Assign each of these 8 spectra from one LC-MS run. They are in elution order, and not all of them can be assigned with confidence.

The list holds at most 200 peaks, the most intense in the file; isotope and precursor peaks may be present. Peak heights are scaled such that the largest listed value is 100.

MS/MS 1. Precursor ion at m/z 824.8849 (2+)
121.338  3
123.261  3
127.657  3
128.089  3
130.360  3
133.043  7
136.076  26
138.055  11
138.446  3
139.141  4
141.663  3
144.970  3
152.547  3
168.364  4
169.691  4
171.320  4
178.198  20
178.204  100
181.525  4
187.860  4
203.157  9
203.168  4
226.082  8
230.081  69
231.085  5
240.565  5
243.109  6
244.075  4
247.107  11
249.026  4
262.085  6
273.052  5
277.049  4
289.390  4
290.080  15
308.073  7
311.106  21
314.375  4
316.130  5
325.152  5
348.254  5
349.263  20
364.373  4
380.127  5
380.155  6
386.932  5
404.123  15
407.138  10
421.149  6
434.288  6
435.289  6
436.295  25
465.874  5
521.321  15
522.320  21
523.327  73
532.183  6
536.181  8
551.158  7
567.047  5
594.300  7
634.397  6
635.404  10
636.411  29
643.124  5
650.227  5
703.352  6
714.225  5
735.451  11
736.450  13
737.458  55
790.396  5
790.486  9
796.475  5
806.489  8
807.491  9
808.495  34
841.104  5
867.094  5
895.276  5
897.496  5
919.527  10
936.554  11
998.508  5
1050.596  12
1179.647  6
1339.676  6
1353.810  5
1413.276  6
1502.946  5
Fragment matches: no assignments
Possible identities: no peptide assigned

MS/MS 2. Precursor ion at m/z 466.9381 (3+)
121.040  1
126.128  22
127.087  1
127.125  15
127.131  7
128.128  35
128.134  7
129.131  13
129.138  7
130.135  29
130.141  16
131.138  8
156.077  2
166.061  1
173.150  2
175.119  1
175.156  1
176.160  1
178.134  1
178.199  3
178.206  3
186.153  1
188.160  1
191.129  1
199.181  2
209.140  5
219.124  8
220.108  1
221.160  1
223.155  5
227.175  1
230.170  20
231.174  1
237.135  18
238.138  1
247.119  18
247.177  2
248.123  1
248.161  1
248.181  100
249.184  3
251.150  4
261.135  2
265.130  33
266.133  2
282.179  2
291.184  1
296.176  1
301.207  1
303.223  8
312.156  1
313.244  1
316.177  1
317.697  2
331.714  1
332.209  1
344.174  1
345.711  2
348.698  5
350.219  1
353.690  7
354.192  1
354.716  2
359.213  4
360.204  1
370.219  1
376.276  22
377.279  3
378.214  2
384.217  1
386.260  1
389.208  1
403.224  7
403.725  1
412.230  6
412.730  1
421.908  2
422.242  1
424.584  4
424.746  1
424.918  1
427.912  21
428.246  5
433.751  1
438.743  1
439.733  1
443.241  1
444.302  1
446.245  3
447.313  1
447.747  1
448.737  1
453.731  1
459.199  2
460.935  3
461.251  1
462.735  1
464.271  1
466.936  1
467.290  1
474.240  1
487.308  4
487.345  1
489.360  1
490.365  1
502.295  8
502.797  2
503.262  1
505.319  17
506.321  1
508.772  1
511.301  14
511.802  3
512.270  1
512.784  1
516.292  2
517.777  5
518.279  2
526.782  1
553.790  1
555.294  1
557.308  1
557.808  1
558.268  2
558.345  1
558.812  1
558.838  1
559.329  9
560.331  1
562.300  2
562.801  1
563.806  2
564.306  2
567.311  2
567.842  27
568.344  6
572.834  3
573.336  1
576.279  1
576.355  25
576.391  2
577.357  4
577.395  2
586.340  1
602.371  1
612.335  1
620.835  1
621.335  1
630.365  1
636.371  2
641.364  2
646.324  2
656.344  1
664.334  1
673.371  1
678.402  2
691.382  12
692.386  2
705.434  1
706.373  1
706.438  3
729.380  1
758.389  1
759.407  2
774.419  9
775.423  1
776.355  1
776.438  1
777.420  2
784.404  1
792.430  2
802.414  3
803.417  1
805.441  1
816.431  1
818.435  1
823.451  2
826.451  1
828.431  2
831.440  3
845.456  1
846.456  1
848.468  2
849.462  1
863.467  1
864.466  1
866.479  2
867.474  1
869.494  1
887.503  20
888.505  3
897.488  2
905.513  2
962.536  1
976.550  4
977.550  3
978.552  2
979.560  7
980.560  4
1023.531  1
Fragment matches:
376.276	y1
359.213	b1
446.245	b2
559.329	b3
805.441	b5
1023.531	b7
412.230	y5-NH3^2+
460.935	precursor-H2O^3+
230.170	intact tag
126.128	tag reporter
127.125	tag reporter
127.131	tag reporter
128.128	tag reporter
128.134	tag reporter
129.131	tag reporter
129.138	tag reporter
130.135	tag reporter
130.141	tag reporter
131.138	tag reporter
231.174	intact tag M+1
377.279	y1 M+1
412.730	y5-NH3^2+ M+1
560.331	b3 M+1
Possible identities:
* (+229.16)-ESIM(+15.99)VAFK(+229.16) (0.45)

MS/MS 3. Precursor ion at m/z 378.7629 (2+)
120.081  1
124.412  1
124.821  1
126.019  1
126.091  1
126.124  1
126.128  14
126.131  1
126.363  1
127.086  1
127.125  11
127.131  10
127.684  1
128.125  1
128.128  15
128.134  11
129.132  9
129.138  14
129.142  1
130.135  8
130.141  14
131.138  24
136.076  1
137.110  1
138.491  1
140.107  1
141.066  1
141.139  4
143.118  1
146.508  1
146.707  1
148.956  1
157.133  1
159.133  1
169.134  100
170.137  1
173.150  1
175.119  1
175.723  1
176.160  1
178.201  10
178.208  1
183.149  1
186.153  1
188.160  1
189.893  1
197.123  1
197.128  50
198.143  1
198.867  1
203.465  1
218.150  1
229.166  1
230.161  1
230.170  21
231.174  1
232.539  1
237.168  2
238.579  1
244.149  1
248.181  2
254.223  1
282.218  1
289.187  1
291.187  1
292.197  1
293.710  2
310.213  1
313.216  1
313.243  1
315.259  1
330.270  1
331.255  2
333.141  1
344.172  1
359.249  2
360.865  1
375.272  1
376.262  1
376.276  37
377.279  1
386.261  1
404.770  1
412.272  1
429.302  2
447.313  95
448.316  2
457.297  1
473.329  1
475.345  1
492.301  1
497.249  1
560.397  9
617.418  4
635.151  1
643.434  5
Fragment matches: no assignments
Possible identities: unknown

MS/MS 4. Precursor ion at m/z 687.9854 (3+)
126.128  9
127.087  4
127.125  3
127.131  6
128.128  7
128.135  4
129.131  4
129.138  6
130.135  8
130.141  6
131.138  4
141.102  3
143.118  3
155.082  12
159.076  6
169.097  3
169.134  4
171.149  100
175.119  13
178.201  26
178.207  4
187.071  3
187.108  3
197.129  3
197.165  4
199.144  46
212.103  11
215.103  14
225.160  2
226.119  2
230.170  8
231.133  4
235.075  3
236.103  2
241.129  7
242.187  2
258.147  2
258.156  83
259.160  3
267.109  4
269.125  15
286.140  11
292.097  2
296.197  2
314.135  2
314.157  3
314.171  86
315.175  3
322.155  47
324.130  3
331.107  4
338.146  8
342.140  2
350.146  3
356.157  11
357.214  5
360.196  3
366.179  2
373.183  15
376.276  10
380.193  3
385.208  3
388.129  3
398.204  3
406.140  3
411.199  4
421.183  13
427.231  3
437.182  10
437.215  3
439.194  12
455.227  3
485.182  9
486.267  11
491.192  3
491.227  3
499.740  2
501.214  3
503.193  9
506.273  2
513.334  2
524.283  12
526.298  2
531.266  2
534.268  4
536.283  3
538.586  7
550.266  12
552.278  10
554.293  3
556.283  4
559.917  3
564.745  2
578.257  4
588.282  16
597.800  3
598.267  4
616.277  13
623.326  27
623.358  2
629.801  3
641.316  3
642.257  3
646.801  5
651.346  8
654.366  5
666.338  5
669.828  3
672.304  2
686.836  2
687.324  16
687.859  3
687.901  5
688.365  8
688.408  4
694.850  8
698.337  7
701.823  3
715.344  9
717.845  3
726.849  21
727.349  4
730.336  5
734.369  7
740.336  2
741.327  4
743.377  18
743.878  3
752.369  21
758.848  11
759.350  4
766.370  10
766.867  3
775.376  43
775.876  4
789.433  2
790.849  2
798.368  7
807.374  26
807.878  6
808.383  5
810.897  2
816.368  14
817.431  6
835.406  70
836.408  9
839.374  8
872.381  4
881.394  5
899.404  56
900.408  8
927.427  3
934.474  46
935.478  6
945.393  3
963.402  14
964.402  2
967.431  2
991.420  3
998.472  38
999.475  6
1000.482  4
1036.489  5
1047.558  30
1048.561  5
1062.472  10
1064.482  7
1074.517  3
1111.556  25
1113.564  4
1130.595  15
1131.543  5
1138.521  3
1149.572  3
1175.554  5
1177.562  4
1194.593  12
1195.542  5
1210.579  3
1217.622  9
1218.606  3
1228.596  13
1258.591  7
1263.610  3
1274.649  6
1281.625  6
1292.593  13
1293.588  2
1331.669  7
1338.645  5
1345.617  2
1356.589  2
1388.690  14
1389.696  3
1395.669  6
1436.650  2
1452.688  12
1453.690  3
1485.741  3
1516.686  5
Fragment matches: no assignments
Possible identities: unknown

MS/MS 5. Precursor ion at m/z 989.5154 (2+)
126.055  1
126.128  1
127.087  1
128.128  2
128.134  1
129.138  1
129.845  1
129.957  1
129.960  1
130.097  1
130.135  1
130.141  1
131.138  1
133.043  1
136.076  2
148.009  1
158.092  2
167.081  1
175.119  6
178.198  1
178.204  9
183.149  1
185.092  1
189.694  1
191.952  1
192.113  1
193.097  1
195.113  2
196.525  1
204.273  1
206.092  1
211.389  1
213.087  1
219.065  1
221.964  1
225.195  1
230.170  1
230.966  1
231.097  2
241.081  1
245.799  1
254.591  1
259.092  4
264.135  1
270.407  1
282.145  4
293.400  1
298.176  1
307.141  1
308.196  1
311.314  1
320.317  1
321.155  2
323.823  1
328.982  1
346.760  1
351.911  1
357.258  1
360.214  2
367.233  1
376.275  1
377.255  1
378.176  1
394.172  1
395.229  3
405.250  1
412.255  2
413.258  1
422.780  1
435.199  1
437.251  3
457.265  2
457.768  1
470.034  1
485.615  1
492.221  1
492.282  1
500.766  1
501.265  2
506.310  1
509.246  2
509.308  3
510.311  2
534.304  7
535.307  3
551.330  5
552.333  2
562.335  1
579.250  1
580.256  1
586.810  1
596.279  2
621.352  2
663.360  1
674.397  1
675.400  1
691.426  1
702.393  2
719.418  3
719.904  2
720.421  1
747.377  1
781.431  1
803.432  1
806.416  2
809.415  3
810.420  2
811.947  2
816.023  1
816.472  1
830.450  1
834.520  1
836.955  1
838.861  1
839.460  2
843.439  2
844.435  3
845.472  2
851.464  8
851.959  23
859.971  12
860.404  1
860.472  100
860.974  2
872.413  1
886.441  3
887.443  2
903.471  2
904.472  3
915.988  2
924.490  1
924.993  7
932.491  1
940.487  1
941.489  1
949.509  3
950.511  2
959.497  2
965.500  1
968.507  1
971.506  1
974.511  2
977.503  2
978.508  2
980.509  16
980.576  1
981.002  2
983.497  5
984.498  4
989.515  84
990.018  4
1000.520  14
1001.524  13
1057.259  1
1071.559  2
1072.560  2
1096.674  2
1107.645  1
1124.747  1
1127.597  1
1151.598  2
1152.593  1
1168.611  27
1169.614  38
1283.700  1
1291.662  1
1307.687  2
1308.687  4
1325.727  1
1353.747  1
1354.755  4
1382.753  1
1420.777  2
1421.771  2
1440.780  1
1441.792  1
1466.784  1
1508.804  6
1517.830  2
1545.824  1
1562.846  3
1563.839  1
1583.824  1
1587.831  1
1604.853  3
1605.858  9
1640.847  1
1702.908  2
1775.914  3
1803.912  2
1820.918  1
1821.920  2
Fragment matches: no assignments
Possible identities: not identified

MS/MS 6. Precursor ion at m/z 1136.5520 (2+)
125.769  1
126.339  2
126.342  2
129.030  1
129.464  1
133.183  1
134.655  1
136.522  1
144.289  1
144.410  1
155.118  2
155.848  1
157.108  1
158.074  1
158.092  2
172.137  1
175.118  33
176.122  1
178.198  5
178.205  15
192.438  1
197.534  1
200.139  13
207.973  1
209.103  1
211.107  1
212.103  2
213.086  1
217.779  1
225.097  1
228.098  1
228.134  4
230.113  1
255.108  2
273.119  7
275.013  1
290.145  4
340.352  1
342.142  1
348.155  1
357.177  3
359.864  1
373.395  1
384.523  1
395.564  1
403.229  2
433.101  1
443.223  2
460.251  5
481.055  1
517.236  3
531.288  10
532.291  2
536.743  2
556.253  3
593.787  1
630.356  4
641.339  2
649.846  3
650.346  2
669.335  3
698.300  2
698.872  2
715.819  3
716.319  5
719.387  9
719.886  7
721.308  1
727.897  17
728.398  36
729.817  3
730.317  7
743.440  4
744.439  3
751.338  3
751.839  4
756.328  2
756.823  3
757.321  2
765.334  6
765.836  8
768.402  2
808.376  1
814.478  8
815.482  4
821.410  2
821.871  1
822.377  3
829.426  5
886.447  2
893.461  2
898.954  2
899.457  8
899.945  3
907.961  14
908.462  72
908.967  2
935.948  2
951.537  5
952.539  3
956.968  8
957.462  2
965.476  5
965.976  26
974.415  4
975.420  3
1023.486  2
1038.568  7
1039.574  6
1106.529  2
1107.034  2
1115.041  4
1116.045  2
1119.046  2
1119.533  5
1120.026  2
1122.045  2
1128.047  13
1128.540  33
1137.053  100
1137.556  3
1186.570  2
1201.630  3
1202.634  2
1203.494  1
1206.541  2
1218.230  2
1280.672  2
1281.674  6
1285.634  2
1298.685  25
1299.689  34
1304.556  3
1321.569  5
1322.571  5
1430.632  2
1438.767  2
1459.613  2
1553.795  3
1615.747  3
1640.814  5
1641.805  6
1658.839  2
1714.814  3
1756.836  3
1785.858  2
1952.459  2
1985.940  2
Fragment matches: no assignments
Possible identities: no confident match

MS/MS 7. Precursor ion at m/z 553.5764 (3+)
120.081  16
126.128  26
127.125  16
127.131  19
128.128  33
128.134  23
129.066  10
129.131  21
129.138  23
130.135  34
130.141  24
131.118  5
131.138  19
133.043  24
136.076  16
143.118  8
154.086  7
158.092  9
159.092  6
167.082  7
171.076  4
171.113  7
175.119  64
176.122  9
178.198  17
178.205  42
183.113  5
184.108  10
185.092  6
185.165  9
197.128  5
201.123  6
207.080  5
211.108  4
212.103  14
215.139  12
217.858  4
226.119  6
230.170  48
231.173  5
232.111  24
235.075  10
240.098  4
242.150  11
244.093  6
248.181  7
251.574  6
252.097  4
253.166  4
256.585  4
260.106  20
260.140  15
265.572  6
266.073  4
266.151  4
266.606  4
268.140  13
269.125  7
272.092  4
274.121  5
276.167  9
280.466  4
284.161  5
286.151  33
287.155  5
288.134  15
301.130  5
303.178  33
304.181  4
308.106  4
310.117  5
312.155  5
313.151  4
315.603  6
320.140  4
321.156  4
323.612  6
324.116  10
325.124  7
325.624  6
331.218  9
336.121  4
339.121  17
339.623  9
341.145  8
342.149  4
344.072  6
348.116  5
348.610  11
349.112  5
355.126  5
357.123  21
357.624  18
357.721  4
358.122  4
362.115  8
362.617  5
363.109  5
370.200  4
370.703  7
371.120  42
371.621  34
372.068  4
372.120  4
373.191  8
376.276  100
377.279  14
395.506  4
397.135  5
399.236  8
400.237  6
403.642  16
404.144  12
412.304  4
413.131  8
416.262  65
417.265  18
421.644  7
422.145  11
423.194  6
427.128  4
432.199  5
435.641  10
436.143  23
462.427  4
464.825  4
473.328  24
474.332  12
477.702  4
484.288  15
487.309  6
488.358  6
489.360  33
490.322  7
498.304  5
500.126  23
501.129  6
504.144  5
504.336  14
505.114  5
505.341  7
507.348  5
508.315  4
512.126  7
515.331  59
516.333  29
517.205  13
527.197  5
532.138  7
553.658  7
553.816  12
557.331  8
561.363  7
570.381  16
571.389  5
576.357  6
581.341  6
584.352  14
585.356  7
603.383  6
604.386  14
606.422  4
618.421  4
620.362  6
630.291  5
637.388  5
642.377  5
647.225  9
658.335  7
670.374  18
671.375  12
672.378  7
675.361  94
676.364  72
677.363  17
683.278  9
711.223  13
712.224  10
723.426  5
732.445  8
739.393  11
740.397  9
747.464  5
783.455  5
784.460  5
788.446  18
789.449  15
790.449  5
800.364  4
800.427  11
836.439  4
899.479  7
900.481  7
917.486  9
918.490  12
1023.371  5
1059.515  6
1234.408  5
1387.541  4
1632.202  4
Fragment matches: no assignments
Possible identities: unassigned

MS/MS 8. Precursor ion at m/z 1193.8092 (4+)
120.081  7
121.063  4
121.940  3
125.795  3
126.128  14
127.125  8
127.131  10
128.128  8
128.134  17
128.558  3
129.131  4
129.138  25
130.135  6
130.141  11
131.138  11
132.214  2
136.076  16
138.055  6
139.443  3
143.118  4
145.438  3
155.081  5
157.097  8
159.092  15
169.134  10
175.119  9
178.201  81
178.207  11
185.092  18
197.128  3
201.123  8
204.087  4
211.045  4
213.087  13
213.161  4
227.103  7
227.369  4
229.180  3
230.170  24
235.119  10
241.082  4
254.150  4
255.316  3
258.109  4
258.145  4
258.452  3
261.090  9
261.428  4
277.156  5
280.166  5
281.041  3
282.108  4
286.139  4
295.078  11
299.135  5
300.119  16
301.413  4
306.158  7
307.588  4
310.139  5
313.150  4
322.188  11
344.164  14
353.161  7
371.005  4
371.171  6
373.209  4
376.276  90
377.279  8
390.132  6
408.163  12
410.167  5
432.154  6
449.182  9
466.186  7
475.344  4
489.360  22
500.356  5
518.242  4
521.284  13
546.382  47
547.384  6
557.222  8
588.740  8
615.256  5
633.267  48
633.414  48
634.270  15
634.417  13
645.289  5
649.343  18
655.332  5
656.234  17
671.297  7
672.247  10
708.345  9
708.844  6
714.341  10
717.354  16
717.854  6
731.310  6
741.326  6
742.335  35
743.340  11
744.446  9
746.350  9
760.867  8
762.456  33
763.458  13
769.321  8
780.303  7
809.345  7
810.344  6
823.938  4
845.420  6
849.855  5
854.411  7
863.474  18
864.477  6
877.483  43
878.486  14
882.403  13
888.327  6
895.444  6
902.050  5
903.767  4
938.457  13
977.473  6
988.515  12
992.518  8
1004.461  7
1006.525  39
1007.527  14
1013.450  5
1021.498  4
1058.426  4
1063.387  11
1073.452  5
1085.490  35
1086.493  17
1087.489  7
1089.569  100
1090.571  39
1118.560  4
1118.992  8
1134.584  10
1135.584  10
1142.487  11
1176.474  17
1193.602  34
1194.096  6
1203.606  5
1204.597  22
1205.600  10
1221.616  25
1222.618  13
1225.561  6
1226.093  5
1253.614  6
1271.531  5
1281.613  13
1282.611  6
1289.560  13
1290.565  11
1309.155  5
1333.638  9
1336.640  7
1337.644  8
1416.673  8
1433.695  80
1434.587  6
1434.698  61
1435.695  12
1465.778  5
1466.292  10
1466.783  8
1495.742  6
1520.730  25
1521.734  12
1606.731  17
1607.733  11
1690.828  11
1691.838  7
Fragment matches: no assignments
Possible identities: no peptide assigned

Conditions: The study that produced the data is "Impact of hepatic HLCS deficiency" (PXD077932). Taxonomy: Mus musculus. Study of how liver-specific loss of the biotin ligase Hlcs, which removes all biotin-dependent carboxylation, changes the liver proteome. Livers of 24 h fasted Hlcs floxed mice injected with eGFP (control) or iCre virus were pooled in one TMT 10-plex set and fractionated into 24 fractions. Enzyme used for proteolysis: trypsin. The peptide ions were fragmented by HCD; the mass spectrometer was Orbitrap Fusion Lumos.